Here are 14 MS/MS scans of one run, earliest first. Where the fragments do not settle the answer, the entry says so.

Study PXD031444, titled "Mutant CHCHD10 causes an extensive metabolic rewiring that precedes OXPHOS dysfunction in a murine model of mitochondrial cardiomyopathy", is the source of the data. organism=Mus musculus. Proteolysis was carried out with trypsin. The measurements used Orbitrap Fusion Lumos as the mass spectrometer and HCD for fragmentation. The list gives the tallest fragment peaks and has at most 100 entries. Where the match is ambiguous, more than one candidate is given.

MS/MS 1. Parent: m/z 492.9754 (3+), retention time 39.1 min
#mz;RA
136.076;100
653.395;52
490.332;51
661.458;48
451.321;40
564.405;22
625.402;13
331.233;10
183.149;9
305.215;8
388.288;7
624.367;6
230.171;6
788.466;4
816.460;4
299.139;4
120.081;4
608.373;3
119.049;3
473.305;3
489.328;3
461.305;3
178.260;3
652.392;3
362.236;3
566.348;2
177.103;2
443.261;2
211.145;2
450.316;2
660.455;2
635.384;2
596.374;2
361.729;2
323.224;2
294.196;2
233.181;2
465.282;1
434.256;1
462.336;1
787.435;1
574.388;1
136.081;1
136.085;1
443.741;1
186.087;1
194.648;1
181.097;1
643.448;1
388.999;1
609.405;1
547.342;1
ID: GK[+304.2071]YYPLK[+304.2071]
ID confidence: near certain, 98%
Annotation: 136.076 is immonium Y; 183.149 is internal PL-CO; 211.145 is internal PL; 305.215 is cleaved tag; 331.233 is y3²⁺; 451.321 is y1; 462.336 is a2; 473.305 is b2-NH3; 490.332 is b2; 564.405 is y2; 596.374 is internal K[+304.2071]Y; 625.402 is a3; 635.384 is b3-H2O; 643.448 is y3-H2O; 653.395 is b3; 661.458 is y3; 788.466 is a4; 816.460 is b4

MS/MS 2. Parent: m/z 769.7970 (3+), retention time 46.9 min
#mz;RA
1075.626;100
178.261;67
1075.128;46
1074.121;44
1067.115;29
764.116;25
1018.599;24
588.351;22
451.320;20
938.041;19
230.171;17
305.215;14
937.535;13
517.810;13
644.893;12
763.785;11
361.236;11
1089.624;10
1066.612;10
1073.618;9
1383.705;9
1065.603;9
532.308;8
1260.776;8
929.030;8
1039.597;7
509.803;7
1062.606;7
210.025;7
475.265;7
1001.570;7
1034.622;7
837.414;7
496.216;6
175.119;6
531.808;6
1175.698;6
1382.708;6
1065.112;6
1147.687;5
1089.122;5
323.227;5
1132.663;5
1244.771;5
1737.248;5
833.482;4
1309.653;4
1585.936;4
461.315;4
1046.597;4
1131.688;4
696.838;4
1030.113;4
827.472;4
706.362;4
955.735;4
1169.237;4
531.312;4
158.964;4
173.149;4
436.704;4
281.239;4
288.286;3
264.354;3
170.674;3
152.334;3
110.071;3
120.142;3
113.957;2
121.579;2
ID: [+304.2071]-RAGVTC[+57.0215]IILPAENRK[+304.2071] with an M+1 precursor
ID confidence: near certain, 99%
Annotation: 305.215 is cleaved tag; 361.236 is y3²⁺; 451.320 is y1; 461.315 is b1; 475.265 is b6²⁺; 509.803 is y6²⁺; 531.808 is b7²⁺; 532.308 is b7²⁺ iso1; 588.351 is b8²⁺; 644.893 is b9²⁺; 763.785 is precursor-NH3³⁺; 764.116 is precursor-NH3³⁺ iso1; 833.482 is y4-NH3; 1001.570 is y6-NH3; 1018.599 is y6; 1062.606 is b7; 1131.688 is y7; 1175.698 is b8; 1244.771 is y8

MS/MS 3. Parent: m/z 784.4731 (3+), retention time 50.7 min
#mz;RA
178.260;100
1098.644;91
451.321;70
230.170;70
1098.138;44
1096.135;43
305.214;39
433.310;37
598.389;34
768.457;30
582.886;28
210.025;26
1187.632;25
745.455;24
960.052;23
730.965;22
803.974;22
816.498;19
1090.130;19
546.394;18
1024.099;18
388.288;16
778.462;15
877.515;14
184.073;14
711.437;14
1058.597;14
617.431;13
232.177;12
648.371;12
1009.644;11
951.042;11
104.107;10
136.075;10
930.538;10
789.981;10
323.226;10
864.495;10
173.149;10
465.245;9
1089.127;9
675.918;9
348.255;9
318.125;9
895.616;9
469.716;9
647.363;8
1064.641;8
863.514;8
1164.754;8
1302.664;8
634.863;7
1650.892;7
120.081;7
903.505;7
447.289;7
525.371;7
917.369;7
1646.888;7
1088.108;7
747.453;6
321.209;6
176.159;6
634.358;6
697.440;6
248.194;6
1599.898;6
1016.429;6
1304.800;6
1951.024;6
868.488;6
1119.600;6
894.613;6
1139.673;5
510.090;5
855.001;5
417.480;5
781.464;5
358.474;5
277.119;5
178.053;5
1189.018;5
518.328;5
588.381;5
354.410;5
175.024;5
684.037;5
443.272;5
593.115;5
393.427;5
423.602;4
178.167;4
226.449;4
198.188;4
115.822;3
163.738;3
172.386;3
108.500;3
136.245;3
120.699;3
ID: [+304.2071]-KIAK[+304.2071]DEGANAFFK[+304.2071]
ID confidence: likely, 65%
Next best: K[+304.2071]IAK[+304.2071]DEGANAFFK[+304.2071] - long shot, 30%
Annotation (top candidate): 120.081 is immonium F; 305.214 is cleaved tag; 433.310 is b1; 451.321 is y1; 525.371 is b4²⁺; 546.394 is b2; 582.886 is b5²⁺; 598.389 is y2; 617.431 is b3; 675.918 is b7²⁺; 711.437 is b8²⁺; 745.455 is y3; 768.457 is b9²⁺; 778.462 is precursor-H2O³⁺; 803.974 is b10²⁺; 816.498 is y4; 877.515 is b11²⁺; 903.505 is y11²⁺; 930.538 is y5; 951.042 is b12²⁺; 960.052 is y12²⁺; 1058.597 is y7; 1164.754 is b5; 1187.632 is y8; 1302.664 is y9

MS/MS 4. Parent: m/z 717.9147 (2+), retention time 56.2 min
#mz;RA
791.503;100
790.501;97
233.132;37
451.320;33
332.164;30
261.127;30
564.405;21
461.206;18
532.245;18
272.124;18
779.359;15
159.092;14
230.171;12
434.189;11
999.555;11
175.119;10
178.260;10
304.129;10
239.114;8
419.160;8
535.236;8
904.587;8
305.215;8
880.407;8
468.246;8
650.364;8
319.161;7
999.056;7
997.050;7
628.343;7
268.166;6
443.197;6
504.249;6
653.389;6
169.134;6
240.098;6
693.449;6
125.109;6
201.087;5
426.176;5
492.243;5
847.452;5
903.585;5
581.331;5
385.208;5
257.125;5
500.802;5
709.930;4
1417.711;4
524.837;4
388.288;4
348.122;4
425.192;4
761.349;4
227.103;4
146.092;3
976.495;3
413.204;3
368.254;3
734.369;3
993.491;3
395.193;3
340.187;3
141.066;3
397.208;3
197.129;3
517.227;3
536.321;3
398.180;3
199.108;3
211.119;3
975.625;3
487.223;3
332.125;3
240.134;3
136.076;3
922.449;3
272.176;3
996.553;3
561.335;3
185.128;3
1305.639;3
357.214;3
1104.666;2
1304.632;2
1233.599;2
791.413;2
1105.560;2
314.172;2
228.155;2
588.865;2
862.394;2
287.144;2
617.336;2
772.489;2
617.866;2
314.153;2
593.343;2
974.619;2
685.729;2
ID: M[+15.9949]IAEAIPELK[+304.2071]
ID confidence: near certain, 99%
Annotation: 197.129 is b2-CH4SO; 233.132 is a2; 261.127 is b2; 268.166 is b3-CH4SO; 272.124 is internal AEA; 305.215 is cleaved tag; 314.153 is b3-H2O; 314.172 is internal IAE; 332.164 is b3; 340.187 is internal IPE; 385.208 is internal IAEA; 397.208 is b4-CH4SO; 443.197 is b4-H2O; 451.320 is y1; 461.206 is b4; 468.246 is b5-CH4SO; 504.249 is a5; 532.245 is b5; 564.405 is y2; 581.331 is b6-CH4SO; 693.449 is y3; 772.489 is y4-H2O; 790.501 is y4; 791.503 is y4 iso1; 903.585 is y5; 974.619 is y6

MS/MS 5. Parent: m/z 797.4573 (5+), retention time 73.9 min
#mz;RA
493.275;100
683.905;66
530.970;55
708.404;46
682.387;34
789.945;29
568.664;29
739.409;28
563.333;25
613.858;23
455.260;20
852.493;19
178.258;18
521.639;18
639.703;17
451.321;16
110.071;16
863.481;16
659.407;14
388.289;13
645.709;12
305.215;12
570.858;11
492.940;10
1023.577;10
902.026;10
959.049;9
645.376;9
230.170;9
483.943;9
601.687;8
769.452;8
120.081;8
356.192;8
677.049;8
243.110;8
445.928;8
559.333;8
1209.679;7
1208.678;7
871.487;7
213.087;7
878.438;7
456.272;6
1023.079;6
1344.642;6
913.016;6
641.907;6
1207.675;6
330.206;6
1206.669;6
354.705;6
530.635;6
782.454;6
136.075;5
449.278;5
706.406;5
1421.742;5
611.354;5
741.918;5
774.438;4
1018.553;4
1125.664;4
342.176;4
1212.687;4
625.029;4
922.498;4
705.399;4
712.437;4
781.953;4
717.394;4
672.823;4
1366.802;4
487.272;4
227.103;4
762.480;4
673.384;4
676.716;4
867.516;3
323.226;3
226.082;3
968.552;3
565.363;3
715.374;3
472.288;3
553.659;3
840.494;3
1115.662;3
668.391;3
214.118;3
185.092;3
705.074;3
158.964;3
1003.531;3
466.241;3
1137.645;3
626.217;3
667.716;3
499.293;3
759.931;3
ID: [+304.2071]-C[+57.0215]K[+304.2071]IDTHNIIVNQLVFPDPEK[+304.2071]PC[+57.0215]K[+304.2071] with an M+1 precursor
ID confidence: near certain, 99%
Annotation: 110.071 is immonium H; 120.081 is immonium F; 185.092 is internal PD-CO; 213.087 is internal PD; 214.118 is internal VN; 227.103 is internal PE; 243.110 is internal NQ; 305.215 is cleaved tag; 342.176 is internal VNQ; 354.705 is y3²⁺; 356.192 is internal NQL; 449.278 is b2²⁺; 451.321 is y1; 455.260 is b6³⁺; 456.272 is y6³⁺; 466.241 is internal THNI; 493.275 is b7³⁺; 530.970 is b8³⁺; 563.333 is b4²⁺; 568.664 is b9³⁺; 570.858 is y4²⁺; 601.687 is b10³⁺; 611.354 is y2; 613.858 is b5²⁺; 639.703 is b11³⁺; 659.407 is internal PEK[+304.2071]; 673.384 is b6-H2O²⁺; 682.387 is b6²⁺; 683.905 is y6²⁺; 708.404 is y3; 739.409 is b7²⁺; 774.438 is internal DPEK[+304.2071]; 789.945 is y8²⁺; 852.493 is b9²⁺; 863.481 is y9²⁺; 871.487 is internal PDPEK[+304.2071]; 902.026 is b10²⁺; 913.016 is y10²⁺; 959.049 is b11²⁺; 1023.079 is b12²⁺; 1023.577 is b12²⁺ iso1; 1125.664 is b4; 1209.679 is b5-NH3; 1366.802 is y6

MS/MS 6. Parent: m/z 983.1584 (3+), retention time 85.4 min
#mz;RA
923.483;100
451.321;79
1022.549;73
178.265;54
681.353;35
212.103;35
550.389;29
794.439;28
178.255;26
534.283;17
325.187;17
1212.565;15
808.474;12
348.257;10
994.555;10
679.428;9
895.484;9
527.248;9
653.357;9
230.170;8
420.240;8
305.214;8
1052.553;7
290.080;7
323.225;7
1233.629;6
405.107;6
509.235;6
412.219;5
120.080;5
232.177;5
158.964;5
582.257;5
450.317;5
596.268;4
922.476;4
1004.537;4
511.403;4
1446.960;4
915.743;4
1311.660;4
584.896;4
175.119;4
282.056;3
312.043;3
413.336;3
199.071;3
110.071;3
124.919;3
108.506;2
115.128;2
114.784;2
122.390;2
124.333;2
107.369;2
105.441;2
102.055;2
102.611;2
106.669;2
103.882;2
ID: [+304.2071]-DNFLEVPNLSDSVC[+57.0215]EDEEVK[+304.2071] with an M+1 precursor
ID confidence: near certain, 99%
Annotation: 102.055 is immonium E; 120.080 is immonium F; 212.103 is internal PN; 290.080 is internal C[+57.0215]E; 305.214 is cleaved tag; 325.187 is internal PNL; 405.107 is internal C[+57.0215]ED; 412.219 is internal PNLS; 420.240 is b1; 451.321 is y1; 527.248 is internal PNLSD; 534.283 is b2; 550.389 is y2; 653.357 is a3; 679.428 is y3; 681.353 is b3; 794.439 is b4; 808.474 is y4; 895.484 is a5; 923.483 is b5; 994.555 is a6; 1004.537 is b6-H2O; 1022.549 is b6; 1052.553 is y6; 1212.565 is y7; 1233.629 is b8; 1311.660 is y8

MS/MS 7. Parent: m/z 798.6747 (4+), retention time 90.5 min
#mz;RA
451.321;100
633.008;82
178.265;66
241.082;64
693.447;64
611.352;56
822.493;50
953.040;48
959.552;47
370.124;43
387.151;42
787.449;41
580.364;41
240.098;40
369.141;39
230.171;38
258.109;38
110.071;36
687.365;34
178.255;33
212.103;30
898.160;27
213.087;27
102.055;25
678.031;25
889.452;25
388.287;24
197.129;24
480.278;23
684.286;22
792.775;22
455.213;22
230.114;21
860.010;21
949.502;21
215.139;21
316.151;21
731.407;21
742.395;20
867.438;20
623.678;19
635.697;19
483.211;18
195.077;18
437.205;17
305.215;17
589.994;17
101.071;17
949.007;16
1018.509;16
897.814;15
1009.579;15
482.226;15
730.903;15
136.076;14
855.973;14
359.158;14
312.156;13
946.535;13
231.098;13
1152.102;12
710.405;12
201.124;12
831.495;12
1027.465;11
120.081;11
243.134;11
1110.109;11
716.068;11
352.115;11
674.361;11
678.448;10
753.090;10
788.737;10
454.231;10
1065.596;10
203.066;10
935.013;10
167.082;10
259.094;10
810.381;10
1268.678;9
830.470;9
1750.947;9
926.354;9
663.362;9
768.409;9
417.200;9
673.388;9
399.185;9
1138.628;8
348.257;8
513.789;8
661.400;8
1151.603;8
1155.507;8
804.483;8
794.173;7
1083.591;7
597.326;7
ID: [+304.2071]-WNFDNRPLILHGEYIEFMC[+57.0215]K[+304.2071] with an M+1 precursor
ID confidence: very likely, 90%
Annotation: 102.055 is immonium E; 110.071 is immonium H; 120.081 is immonium F; 136.076 is immonium Y; 305.215 is cleaved tag; 451.321 is y1; 589.994 is b12³⁺; 611.352 is y2; 633.008 is b13³⁺; 674.361 is b8²⁺; 687.365 is b14³⁺; 730.903 is b9²⁺; 731.407 is b9²⁺ iso1; 742.395 is y3; 787.449 is b10²⁺; 855.973 is b11²⁺; 867.438 is b4; 949.007 is b13²⁺; 949.502 is b13²⁺ iso1; 1018.509 is y5; 1151.603 is b16²⁺; 1152.102 is b16²⁺ iso1; 1750.947 is b12-NH3

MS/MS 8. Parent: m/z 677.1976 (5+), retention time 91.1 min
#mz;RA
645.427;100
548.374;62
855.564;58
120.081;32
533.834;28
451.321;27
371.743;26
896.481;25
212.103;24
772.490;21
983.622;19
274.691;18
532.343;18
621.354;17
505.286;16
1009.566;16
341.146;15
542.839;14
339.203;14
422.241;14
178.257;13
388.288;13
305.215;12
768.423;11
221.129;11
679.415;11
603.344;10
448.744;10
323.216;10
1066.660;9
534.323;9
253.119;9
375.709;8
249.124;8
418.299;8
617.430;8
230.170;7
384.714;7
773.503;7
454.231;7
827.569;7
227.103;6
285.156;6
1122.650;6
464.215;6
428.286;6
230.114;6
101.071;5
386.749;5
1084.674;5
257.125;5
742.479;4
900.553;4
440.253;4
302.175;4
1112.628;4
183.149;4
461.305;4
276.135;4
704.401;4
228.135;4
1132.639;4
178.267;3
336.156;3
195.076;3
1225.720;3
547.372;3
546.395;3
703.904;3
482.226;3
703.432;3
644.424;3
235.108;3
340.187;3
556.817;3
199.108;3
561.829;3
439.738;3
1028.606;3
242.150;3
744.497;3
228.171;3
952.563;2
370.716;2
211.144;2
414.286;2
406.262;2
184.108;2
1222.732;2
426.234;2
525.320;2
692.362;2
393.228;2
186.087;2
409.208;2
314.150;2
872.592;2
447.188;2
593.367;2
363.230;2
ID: [+304.2071]-TQSFQLIVQGAPELK[+304.2071]PNEIMPK[+304.2071] with an M+1 precursor
ID confidence: near certain, 99%
Annotation: 101.071 is immonium Q; 120.081 is immonium F; 257.125 is internal QGA; 274.691 is y2²⁺; 285.156 is internal VQG; 305.215 is cleaved tag; 340.187 is internal PEL; 341.146 is internal PNE; 406.262 is b1; 451.321 is y1; 454.231 is internal PNEI; 534.323 is b2; 548.374 is y2; 603.344 is b3-H2O; 621.354 is b3; 679.415 is y3; 768.423 is b4; 772.490 is internal PELK[+304.2071]; 896.481 is b5; 952.563 is y11²⁺; 1009.566 is b6; 1122.650 is b7; 1132.639 is y7

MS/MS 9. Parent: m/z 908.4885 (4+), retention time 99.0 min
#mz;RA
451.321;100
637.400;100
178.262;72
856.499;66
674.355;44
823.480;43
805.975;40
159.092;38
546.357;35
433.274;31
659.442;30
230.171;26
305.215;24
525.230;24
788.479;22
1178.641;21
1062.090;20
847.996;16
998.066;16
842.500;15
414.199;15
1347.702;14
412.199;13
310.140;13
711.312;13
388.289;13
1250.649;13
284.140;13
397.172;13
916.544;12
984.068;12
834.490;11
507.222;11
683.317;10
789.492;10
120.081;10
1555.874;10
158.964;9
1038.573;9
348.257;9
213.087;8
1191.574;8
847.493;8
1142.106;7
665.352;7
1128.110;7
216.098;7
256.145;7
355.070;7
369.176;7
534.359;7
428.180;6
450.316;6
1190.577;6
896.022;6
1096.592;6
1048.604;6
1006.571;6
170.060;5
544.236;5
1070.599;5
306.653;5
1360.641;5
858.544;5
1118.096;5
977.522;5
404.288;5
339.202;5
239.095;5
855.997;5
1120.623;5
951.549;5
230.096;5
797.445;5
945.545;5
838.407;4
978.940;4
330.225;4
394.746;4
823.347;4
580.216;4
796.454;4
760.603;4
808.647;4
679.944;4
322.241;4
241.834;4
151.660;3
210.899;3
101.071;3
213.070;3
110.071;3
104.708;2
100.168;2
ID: [+304.2071]-QLLEQFDK[+304.2071]TPWQC[+57.0215]PPDSQWWK[+304.2071] with an M+1 precursor
ID confidence: near certain, 99%
Annotation: 101.071 is immonium Q; 120.081 is immonium F; 159.092 is immonium W; 213.087 is internal PD; 216.098 is internal SQ; 256.145 is internal PW-CO; 284.140 is internal PW; 305.215 is cleaved tag; 310.140 is internal PPD; 397.172 is internal PPDS; 412.199 is internal PWQ; 428.180 is internal PDSQ; 433.274 is b1; 451.321 is y1; 525.230 is internal PPDSQ; 534.359 is internal K[+304.2071]T; 546.357 is b2; 637.400 is y2; 659.442 is b3; 665.352 is y8-H2O²⁺; 674.355 is y8²⁺; 711.312 is internal PPDSQW; 788.479 is b4; 796.454 is internal FDK[+304.2071]T; 805.975 is b8²⁺; 823.480 is y3; 847.493 is b9-H2O²⁺; 847.996 is b9-H2O²⁺ iso1; 856.499 is b9²⁺; 896.022 is b10-H2O²⁺; 916.544 is b5; 998.066 is b11²⁺; 1038.573 is y5; 1062.090 is b12²⁺; 1142.106 is b13²⁺; 1178.641 is b7; 1250.649 is y7; 1347.702 is y8

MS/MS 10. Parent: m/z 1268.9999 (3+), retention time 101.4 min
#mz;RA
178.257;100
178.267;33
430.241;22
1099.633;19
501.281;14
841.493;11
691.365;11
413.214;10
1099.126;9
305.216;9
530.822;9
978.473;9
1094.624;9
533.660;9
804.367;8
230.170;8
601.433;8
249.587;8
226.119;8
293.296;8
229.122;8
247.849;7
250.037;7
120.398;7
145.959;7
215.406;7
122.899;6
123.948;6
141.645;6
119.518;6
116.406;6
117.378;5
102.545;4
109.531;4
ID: [+304.2071]-EQEGTESDEGQLPQVLEELK[+304.2071]DLQVAPGTR with an M+1 precursor
ID confidence: toss-up, 50%
Next best: [+304.2071]-EQEGTESDEGQLPQ[+0.9840]VLEELK[+304.2071]DLQVAPGTR - long shot, 5%; none of these - toss-up, 45%
Annotation (top candidate): 226.119 is internal APG; 305.216 is cleaved tag; 413.214 is y4-NH3; 430.241 is y4; 501.281 is y5; 691.365 is b3; 841.493 is y8; 978.473 is b6; 1099.126 is y17²⁺; 1099.633 is y17²⁺ iso1

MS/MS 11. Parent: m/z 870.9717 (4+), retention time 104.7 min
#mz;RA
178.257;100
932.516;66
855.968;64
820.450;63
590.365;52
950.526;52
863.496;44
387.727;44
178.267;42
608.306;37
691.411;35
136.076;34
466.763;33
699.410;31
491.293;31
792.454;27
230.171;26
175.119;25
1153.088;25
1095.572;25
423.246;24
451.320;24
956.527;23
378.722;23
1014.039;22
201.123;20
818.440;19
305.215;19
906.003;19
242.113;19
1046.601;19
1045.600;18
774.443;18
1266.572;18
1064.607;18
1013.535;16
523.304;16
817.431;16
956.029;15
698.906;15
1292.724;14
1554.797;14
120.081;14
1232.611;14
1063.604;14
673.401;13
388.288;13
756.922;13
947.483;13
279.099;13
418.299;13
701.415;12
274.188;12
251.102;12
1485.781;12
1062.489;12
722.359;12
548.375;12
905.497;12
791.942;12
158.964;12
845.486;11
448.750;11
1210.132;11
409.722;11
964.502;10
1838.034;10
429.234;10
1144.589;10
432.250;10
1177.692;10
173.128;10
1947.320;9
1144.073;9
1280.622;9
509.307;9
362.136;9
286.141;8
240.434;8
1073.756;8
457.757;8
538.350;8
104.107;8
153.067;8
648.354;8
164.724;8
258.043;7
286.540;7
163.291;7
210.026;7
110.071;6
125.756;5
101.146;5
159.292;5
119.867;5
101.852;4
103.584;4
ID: [+304.2071]-WVTTASLLDYDTVAGADK[+304.2071]FGNIC[+57.0215]VVR with an M+1 precursor
ID confidence: near certain, 99%
Annotation: 120.081 is immonium F; 136.076 is immonium Y; 175.119 is y1; 274.188 is y2; 305.215 is cleaved tag; 429.234 is internal SLLD; 491.293 is b1; 590.365 is b2; 673.401 is b3-H2O; 691.411 is b3; 698.906 is y9²⁺; 699.410 is y9²⁺ iso1; 774.443 is b4-H2O; 791.942 is y11²⁺; 792.454 is b4; 817.431 is y7; 818.440 is y7 iso1; 820.450 is y12²⁺; 845.486 is b5-H2O; 855.968 is y13²⁺; 863.496 is b5; 905.497 is y14²⁺; 906.003 is y14²⁺ iso1; 932.516 is b6-H2O; 947.483 is y8-NH3; 950.526 is b6; 956.029 is y15²⁺; 956.527 is y15²⁺ iso1; 964.502 is y8; 1013.535 is y16²⁺; 1014.039 is y16²⁺ iso1; 1045.600 is b7-H2O; 1046.601 is b7-H2O iso1; 1063.604 is b7; 1064.607 is b7 iso1; 1144.073 is y18-NH3²⁺

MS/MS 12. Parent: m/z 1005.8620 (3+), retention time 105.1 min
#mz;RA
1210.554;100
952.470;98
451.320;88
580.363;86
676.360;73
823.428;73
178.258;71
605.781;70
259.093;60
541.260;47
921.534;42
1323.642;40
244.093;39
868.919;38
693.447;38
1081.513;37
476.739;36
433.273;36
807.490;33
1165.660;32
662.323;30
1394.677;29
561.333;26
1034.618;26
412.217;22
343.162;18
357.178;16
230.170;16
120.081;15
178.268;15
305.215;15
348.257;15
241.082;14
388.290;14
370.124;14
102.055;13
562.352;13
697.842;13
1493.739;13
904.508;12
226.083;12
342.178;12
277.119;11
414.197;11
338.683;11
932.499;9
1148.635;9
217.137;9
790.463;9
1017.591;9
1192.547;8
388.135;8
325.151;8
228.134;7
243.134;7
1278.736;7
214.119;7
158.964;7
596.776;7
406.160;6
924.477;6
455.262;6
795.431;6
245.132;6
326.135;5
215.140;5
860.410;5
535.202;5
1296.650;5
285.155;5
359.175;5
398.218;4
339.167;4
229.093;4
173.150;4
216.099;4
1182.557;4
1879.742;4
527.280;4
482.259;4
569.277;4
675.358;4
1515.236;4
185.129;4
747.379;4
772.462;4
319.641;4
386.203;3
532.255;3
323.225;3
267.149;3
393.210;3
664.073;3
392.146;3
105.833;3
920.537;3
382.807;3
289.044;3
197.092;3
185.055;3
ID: [+304.2071]-QQDFEEELAVNEIMLNNLEK[+304.2071] with an M+1 precursor
ID confidence: near certain, 99%
Annotation: 102.055 is immonium E; 120.081 is immonium F; 185.129 is internal LA; 214.119 is internal VN; 215.140 is internal EL-CO; 216.099 is internal QD-CO; 217.137 is internal IM-CO; 228.134 is internal LN; 229.093 is internal NN; 241.082 is internal EE-H2O; 243.134 is internal EL; 244.093 is internal QD; 245.132 is internal IM; 259.093 is internal EE; 277.119 is internal FE; 285.155 is internal AVN; 305.215 is cleaved tag; 325.151 is internal VNE-H2O; 339.167 is internal NEI-H2O; 342.178 is internal LNN; 343.162 is internal VNE; 357.178 is internal NEI; 359.175 is internal MLN; 370.124 is internal EEE-H2O; 388.135 is internal EEE; 392.146 is internal DFE; 406.160 is internal FEE; 414.197 is internal AVNE; 433.273 is b1; 451.320 is y1; 455.262 is internal LNNL; 535.202 is internal FEEE; 561.333 is b2; 562.352 is y2-H2O; 580.363 is y2; 676.360 is b3; 693.447 is y3; 790.463 is y4-NH3; 795.431 is a4; 807.490 is y4; 823.428 is b4; 904.508 is y5-NH3; 921.534 is y5; 924.477 is a5; 952.470 is b5; 1017.591 is y6-NH3; 1034.618 is y6; 1081.513 is b6; 1148.635 is y7-NH3; 1165.660 is y7; 1182.557 is a7; 1192.547 is b7-H2O; 1210.554 is b7; 1278.736 is y8; 1323.642 is b8; 1394.677 is b9; 1493.739 is b10

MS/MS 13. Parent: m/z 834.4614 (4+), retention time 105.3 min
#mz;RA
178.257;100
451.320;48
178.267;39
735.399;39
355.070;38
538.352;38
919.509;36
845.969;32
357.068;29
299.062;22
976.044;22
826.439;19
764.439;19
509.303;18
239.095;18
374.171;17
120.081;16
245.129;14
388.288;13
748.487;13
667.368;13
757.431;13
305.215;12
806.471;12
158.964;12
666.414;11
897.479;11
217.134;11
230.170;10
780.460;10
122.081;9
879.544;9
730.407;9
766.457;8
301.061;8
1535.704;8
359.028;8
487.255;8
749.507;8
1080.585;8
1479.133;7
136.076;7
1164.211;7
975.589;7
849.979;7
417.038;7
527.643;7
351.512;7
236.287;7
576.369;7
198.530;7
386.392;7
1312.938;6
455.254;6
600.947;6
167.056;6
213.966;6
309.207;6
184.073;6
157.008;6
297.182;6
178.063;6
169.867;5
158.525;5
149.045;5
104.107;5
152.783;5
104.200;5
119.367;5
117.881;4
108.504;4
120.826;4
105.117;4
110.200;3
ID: [+304.2071]-TNFIEADK[+304.2071]YFLPFELAC[+57.0215]QSK[+304.2071] with an M+1 precursor
ID confidence: near certain, 99%
Annotation: 120.081 is immonium F; 136.076 is immonium Y; 305.215 is cleaved tag; 374.171 is internal PFE; 451.320 is y1; 487.255 is internal LPFE; 538.352 is y2; 666.414 is y3; 667.368 is b3; 764.439 is b8²⁺; 780.460 is b4; 826.439 is y4; 845.969 is b9²⁺; 897.479 is y5; 919.509 is b10²⁺; 976.044 is b11²⁺

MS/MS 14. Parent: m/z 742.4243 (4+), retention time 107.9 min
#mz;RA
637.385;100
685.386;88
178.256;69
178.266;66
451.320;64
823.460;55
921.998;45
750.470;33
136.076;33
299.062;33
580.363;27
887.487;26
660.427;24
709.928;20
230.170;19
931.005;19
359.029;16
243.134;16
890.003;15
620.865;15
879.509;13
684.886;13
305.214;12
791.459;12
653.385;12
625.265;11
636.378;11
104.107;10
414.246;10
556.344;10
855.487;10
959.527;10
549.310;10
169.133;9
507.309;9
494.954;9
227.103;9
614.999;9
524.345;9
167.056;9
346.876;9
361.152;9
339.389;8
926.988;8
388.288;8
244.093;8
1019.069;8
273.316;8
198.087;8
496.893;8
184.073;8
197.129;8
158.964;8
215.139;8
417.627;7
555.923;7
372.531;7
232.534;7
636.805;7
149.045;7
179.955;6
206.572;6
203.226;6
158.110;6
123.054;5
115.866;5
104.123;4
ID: [+304.2071]-M[+15.9949]K[+304.2071]QVEELYQSLLELGEK[+304.2071] with an M+1 precursor
ID confidence: near certain, 99%
Annotation: 136.076 is immonium Y; 215.139 is internal EL-CO; 243.134 is internal EL; 305.214 is cleaved tag; 451.320 is y1; 556.344 is b4²⁺; 580.363 is y2; 620.865 is b5²⁺; 637.385 is y3; 685.386 is b6²⁺; 750.470 is y4; 823.460 is b8²⁺; 879.509 is y5; 887.487 is b9²⁺; 921.998 is b10-H2O²⁺; 931.005 is b10²⁺